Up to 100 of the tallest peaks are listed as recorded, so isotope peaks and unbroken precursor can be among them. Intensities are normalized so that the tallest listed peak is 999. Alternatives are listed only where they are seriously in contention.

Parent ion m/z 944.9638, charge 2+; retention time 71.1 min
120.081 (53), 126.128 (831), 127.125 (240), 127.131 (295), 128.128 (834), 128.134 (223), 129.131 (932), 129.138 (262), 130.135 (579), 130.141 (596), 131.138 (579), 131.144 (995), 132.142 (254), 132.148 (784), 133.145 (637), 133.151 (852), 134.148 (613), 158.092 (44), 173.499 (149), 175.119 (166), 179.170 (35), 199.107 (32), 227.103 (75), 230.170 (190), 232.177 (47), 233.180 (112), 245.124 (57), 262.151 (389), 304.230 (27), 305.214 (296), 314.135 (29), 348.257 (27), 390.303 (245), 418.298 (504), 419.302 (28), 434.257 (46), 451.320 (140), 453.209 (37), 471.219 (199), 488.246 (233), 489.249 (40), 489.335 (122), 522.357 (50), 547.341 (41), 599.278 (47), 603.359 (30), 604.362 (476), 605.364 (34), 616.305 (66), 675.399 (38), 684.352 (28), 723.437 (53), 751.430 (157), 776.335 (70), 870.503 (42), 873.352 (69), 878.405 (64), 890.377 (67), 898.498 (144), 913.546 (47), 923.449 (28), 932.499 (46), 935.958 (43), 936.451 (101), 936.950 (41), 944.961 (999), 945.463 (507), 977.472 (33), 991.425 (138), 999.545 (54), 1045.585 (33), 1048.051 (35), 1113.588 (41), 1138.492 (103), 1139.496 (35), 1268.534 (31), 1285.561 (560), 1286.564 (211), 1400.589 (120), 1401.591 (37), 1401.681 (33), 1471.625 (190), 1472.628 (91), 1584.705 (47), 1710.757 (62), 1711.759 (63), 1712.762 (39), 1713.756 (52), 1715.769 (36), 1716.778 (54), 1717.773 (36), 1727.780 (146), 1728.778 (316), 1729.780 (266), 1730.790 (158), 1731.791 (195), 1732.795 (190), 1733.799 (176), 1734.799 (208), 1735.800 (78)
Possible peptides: {"[TMTpro]-LADFFTNC[Carbamidomethyl]QPESR": 0.99}
Mods: a TMTpro tag on the N-terminus and carbamidomethylation on C8 | Formula: C76[13C]7H126N20[15N]2O26S | Calculated monoisotopic mass: 1887.9110 Da | Precursor error: +1.1 ppm | Matched intensity: 83% | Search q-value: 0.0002 | Protein's organism: Rattus norvegicus | Neutral mass: 1887.913 Da | Order taken from the database: P10-E11
Peak assignments: imm. F 120.081; reporter ion 126.128; reporter ion 127.125; reporter ion 127.131; reporter ion 128.128; reporter ion 128.134; reporter ion 129.131; reporter ion 129.138; reporter ion 130.135; reporter ion 130.141; reporter ion 131.138; reporter ion 131.144; reporter ion 132.142; reporter ion 132.148; reporter ion 133.145; reporter ion 133.151; reporter ion 134.148; y1-NH3+ 158.092; y1+ 175.119; PE-CO internal 199.107; PE internal 227.103; y2-NH3+ 245.124; y2+ 262.151; intact tag 305.214; PES internal 314.135; a1+ 390.303; b1+ 418.298; b1+ M+1 419.302; y4-NH3+ 471.219; y4+ 488.246; y4+ M+1 489.249; b2+ 489.335; y5-NH3+ 599.278; b3+ 604.362; b3+ M+1 605.364; y5+ 616.305; a4+ 723.437; b4+ 751.430; y6+ 776.335; a5+ 870.503; y7-NH3+ 873.352; y7+ 890.377; b5+ 898.498; p-H2O++ 935.958; p-NH3++ 936.451; p-NH3++ M+1 936.950; p++ 944.961; p++ M+1 945.463; y8+ 991.425; b6+ 999.545; b7+ 1113.588; y9+ 1138.492; y9+ M+1 1139.496; y10-NH3+ 1268.534; y10+ 1285.561; y10+ M+1 1286.564; y11+ 1400.589; y11+ M+1 1401.591; b9+ 1401.681; y12+ 1471.625; y12+ M+1 1472.628

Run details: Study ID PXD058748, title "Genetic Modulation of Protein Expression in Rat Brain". The sample originates from Rattus norvegicus. Recorded for this sample: material: whole brain. Peptides were generated by digestion with trypsin. Instrument: Orbitrap Fusion (fragmentation by HCD).